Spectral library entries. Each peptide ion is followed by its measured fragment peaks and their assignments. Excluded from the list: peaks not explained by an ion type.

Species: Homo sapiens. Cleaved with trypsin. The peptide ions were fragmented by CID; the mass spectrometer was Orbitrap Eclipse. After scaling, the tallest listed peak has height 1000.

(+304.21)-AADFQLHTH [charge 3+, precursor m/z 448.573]
156.0741,32 [y1]
376.2461,184 [b1]
489.2381,76 [y4-H2O]
507.2751,337 [y4]
562.3210,1000 [b3]
618.3051,78 [y5-NH3]
635.3260,110 [y5]
782.3901,45 [y6]
837.4471,105 [b5]
950.5201,34 [b6]
Confidence: 0.99